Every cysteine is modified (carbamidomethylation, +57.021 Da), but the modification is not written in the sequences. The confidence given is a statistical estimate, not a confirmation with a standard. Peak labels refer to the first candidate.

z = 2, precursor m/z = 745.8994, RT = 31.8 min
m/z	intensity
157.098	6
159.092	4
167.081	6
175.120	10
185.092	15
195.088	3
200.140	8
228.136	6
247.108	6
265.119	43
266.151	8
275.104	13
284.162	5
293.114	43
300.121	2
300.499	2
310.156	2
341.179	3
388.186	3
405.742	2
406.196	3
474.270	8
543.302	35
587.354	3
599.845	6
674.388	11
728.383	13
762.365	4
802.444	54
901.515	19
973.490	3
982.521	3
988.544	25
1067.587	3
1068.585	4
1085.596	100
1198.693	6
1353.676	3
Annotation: 175.120 = y1, 474.270 = y4, 587.354 = y5, 674.388 = y6, 802.444 = y8, 901.515 = y9, 988.544 = y10, 1085.596 = y11, 543.302 = y11++, 1198.693 = y12, 599.845 = y12++, 293.114 = b2, 406.196 = b3, 1067.587 = y11-H2O, 1068.585 = y11-NH3, 275.104 = b2-H2O, 388.186 = b3-H2O, 265.119 = a2, 157.098 = internal VG, 167.081 = internal PS-H2O, 185.092 = internal PS, 228.136 = internal VGA, 266.151 = internal PSV-H2O, 284.162 = internal PSV
Proposed sequence: EYLPSVGASIGIER
Reliability: firm
PTMs: none | Formula: C66H107N17O22 | Calculated mass: 1489.7777 Da | Mass error: +4.4 ppm | Intensity explained: 88% | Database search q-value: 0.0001

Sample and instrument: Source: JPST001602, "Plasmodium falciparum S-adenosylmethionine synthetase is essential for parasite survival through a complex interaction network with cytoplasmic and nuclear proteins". Experimental condition: organism: Plasmodium falciparum; strain: NF54; extract: streptavidin pull-down of biotinylated proteins; method: nanoLC-MS/MS Orbitrap Exploris 480 DDA positive mode. The protease here was trypsin. The fragmentation method was HCD.